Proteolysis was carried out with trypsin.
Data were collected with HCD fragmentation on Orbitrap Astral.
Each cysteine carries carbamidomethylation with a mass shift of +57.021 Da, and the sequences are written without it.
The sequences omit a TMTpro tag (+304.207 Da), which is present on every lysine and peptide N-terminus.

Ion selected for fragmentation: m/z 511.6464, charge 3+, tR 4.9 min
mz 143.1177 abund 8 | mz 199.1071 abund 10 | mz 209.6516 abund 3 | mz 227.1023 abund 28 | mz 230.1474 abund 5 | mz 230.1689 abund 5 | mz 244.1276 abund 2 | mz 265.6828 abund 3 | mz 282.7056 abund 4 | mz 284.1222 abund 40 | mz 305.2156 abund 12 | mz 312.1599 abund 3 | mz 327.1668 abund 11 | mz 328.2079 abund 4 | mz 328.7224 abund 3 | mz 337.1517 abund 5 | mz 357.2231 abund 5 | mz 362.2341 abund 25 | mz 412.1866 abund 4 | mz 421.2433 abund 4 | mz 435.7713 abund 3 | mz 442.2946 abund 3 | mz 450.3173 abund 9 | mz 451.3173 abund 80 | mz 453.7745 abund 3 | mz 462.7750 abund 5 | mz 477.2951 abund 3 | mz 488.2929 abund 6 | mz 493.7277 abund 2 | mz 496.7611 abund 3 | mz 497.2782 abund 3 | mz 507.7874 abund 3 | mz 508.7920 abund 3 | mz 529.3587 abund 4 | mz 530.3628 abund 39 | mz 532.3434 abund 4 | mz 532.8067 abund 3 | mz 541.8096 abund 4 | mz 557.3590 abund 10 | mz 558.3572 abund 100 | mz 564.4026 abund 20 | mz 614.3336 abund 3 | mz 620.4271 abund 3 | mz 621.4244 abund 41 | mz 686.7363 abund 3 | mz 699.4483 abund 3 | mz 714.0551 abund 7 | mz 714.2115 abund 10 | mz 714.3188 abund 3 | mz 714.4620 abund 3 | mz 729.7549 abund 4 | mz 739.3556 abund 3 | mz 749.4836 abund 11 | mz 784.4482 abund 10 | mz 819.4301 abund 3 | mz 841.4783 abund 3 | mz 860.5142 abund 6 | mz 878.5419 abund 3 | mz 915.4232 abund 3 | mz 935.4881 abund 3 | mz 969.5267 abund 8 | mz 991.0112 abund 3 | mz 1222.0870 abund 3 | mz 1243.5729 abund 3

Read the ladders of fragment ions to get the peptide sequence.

Precursor m/z 511.6464 at 3+ works out to 1531.917 Da neutral mass.

From a start of water plus a proton (19.018), the y ions read from the C-terminal end:
y1 451.3173: +432.2995 = K(+304.21)
y2 564.4026: +113.0853 = L/I
y3 621.4244: +57.0218 = G
y ion 749.4836: +128.0592 = a mass that would fit Q, or A + G
Whole peptide (MH+) minus the last y ion: 783.44 = an unresolved gap

Reading the b ions from the N-terminus, with a proton (1.007) as the start:
b1 362.2341: +361.2268 = G with the terminal +304.21
b3 558.3572: +196.1231 = a mass that would fit P + V
b5 784.4482: +226.0910 = a mass that would fit E + P
b6 841.4783: +57.0301 = G
b ion 969.5267: +128.0484 = a mass that would fit Q, or A + G
Step from the final b ion to the whole peptide (MH+ - H2O): 545.39 = a mass that would fit K(+304.21) + L/I

The complement of y 621.4244 lies 71.03 from b 841.4783: A

These singly charged ions give only part of the sequence: G<196.1231><226.0910>GAGLK. L = Leu or Ile.

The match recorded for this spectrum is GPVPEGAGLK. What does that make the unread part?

The gap of 196.1231 is PV, calculated 196.121.
The gap of 226.0910 is PE, calculated 226.095.
Its calculated mass is 1531.922 Da, and the precursor gives 1531.917.

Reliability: confident
Annotation: 199.1071 = internal PE-CO; 227.1023 = internal PE; 282.7056 = y2++; 284.1222 = internal PEG; 305.2156 = tag ion; 362.2341 = b1; 451.3173 = y1; 488.2929 = y7++; 530.3628 = a3; 558.3572 = b3; 564.4026 = y2; 621.4244 = y3; 749.4836 = y5; 784.4482 = b5; 841.4783 = b6; 860.5142 = y6-H2O; 969.5267 = b8